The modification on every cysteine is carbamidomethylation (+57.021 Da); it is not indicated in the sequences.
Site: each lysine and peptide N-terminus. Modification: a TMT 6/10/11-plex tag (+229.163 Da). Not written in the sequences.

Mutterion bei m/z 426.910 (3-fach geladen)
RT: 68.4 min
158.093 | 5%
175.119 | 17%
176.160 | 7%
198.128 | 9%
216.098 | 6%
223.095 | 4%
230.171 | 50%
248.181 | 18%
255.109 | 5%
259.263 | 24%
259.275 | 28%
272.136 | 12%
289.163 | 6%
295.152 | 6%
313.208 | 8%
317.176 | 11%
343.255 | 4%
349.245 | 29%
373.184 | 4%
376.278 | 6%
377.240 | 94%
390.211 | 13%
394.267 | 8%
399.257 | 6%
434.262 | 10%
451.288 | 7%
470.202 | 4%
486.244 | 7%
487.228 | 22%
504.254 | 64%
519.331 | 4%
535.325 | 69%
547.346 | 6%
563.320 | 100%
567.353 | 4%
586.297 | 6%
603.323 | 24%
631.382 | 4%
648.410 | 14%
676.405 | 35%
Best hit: FWLVNTNR
P(correct): 0.99
Intensity explained: 76%
Backbone bonds with an ion: 7 of 7
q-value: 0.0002
Residues whose order the peaks leave open: none
Peak annotations: 158.093: y1-NH3, 175.119: y1, 216.098: int. NT, 230.171: cleaved tag, 272.136: y2-NH3, 289.163: y2, 349.245: a1, 373.184: y3-NH3, 377.240: b1, 390.211: y3, 486.244: y4-H2O, 487.228: y4-NH3, 504.254: y4, 535.325: a2, 563.320: b2, 586.297: y5-NH3, 603.323: y5, 648.410: a3, 676.405: b3

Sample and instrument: Sample from Bacillus subtilis PY79. Recorded for this sample: strain: PY79; material: mature spores; extract: high pH reversed-phase peptide fraction; fraction: 8. The enzyme used for digestion was trypsin. Instrument used: Orbitrap Fusion.